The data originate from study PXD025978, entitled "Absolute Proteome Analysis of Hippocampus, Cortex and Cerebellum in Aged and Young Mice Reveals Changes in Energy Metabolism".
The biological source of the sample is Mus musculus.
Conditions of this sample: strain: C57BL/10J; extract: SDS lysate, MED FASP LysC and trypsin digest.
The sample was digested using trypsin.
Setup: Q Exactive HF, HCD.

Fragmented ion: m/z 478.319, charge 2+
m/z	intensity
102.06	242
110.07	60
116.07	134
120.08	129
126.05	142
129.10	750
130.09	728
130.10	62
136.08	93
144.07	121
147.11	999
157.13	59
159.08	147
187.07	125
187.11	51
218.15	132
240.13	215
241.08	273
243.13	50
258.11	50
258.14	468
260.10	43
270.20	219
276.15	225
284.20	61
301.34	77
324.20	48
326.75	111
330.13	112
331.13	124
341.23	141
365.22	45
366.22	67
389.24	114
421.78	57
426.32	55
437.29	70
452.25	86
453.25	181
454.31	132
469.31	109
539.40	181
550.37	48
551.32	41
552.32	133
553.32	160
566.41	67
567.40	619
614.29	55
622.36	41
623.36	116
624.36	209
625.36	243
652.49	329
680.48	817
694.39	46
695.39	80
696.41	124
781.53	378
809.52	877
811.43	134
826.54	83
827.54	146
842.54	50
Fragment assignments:
- y1, 147.11
- y2, 276.15
- y3, 389.24
- y7, 842.54
- y7(2+), 421.78
- b3, 341.23
- b4, 454.31
- b5, 567.40
- b5(2+), 284.20
- b6, 680.48
- b7, 809.52
- y1-18, 129.10
- y1-17, 130.09
- y2-18, 258.14
- b3-17, 324.20
- b4-17, 437.29
- b5-17, 550.37
- a2, 157.13
- a4, 426.32
- a5, 539.40
- a6, 652.49
- a7, 781.53
- precursor-18(2+), 469.31
- int(LE), 243.13
- Imm-E, 102.06
Leading candidate: LARLILEK - almost certain
Elemental formula: C44H82N12O11
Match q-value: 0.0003
Protein's organism: Mus musculus
Measured neutral mass: 954.623 Da
Residues the ladder does not order: A2-R3